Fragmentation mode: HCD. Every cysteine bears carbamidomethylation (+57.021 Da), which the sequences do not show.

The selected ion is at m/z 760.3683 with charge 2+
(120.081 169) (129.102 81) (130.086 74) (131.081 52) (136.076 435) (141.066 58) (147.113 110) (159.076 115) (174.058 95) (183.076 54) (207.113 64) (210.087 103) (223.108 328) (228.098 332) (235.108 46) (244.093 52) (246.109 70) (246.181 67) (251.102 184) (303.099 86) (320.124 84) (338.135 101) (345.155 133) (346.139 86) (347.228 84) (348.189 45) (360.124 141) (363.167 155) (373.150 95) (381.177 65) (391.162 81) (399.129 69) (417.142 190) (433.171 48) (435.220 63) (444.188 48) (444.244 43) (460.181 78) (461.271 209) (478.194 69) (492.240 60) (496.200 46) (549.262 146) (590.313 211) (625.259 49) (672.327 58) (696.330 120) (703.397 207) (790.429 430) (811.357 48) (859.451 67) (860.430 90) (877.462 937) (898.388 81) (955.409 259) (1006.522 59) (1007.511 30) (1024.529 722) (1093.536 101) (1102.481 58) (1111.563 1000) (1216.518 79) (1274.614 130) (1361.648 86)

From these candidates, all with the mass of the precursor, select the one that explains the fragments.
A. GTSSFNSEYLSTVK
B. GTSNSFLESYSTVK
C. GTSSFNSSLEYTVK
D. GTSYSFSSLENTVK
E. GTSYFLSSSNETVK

Candidate D.

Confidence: firm
Peak annotations:
120.081 immonium F
129.102 y1-H2O
130.086 y1-NH3
131.081 a2
136.076 immonium Y
141.066 b2-H2O
147.113 y1
159.076 b2
207.113 SF-CO internal
223.108 SY-CO internal
228.098 b3-H2O
235.108 SF internal
244.093 EN internal
246.109 b3
246.181 y2
251.102 SY internal
320.124 SYS-H2O internal
338.135 SYS internal
347.228 y3
391.162 b4-H2O
435.220 FSSL internal
444.244 y4-NH3
461.271 y4
478.194 b5-H2O
496.200 b5
590.313 y5
625.259 b6-H2O
672.327 y12-H2O++
703.397 y6
790.429 y7
859.451 y8-H2O
860.430 y8-NH3
877.462 y8
1006.522 y9-H2O
1007.511 y9-NH3
1024.529 y9
1111.563 y10
1274.614 y11
1361.648 y12